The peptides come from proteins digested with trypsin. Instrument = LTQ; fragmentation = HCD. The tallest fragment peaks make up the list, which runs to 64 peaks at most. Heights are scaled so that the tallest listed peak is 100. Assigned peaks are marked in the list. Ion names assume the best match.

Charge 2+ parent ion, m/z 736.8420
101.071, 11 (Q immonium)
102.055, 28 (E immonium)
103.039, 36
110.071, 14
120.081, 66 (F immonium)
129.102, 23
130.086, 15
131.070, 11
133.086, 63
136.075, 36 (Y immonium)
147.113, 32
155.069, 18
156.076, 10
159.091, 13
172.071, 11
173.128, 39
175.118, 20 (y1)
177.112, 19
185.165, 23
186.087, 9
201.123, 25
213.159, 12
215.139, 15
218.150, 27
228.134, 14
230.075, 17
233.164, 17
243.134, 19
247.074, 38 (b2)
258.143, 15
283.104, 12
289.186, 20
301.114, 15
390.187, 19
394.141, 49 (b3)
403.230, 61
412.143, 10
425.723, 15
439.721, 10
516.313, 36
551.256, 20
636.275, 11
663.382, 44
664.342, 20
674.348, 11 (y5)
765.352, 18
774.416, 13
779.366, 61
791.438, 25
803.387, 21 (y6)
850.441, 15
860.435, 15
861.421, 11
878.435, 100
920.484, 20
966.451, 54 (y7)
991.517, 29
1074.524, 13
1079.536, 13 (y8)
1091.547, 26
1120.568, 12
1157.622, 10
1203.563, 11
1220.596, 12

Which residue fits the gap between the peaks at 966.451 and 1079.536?
Spacing 113.085 -> leucine or isoleucine (L/I), residue mass 113.084.

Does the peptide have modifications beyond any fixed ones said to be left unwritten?
Nope.

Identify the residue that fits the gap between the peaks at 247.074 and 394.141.
gap=147.067; residue=phenylalanine (F); residue mass=147.068

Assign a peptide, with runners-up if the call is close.
MDFIYEEELQR (99%)
Probable second peptide in the scan: LGEHNIDVLEGNEQFINAAK, charge 3, m/z 737.71; its peaks: y1 147.11, y2 218.15, y3 289.19, y4 403.23, y5 516.31, b5 551.26, y6 663.38, b6 664.34, b7 779.37, y7 791.44, b8 878.44, y8 920.48, b9 991.52, y10 1091.55, b10 1120.57